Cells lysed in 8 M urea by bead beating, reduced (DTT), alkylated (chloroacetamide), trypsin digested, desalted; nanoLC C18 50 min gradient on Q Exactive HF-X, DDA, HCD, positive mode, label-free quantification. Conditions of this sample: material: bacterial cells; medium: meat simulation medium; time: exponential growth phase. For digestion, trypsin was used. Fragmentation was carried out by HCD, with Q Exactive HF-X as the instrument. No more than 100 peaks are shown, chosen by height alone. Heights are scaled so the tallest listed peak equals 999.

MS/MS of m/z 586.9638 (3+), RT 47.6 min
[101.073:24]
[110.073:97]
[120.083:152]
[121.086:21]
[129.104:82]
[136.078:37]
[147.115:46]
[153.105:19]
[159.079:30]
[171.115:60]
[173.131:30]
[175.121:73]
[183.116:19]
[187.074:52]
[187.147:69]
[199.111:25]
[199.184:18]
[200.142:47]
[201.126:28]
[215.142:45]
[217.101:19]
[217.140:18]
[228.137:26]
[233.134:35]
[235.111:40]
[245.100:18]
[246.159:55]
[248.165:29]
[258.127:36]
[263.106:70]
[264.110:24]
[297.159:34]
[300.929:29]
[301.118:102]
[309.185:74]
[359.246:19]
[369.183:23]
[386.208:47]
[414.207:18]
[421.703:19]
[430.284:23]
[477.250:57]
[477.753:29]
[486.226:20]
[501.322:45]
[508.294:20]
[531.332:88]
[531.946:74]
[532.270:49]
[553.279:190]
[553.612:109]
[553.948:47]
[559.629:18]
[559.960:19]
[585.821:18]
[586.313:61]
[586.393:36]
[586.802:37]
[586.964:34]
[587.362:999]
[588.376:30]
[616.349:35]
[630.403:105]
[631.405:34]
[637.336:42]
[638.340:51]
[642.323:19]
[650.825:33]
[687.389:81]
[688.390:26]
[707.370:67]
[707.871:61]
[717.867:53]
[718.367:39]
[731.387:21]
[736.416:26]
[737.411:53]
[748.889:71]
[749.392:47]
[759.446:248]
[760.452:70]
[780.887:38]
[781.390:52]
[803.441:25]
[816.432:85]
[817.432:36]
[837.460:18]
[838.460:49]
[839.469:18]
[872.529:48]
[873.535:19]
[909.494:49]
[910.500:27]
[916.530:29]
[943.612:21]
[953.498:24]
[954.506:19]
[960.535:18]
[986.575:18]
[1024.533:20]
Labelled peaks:
175.121	y1 +R
501.322	y4 +NVL
616.349	y5 +D
687.389	y6 +A
816.432	y7 +E
953.498	y8 +H
477.250	y8²⁺
650.825	y11²⁺ +EAF
707.370	y12²⁺ +L
780.887	y13²⁺ +M(ox)
553.279	y14³⁺ +P
199.111	b2 +TP
748.889	y13-CH4SO²⁺
171.115	a2
586.964	prec³⁺
110.073	immonium H
120.083	immonium F
121.086	immonium F 13C
477.753	y8²⁺ 13C
553.612	y14³⁺ 13C
553.948	y14³⁺ 13C2
688.390	y6 13C
707.871	y12²⁺ 13C
749.392	y13-CH4SO²⁺ 13C
781.390	y13²⁺ 13C
817.432	y7 13C
954.506	y8 13C
Assignment: TPM(ox)LEAFHEADNVLR, 99%
Modified residues: oxidation on M3
Formula: C76H119N21O25S
Precursor error: +16.4 ppm
Bonds covered: 10 of 14
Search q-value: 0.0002
Measured neutral mass: 1757.870 Da
Looks chimeric with: GENIEVTAAIR [z=2] - b2 187.074, b3 301.118, y3 359.246, b4 414.207, y4 430.284, y5 531.332, y6 630.403, b6 642.323, y7 759.446, y8 872.529, y9 986.575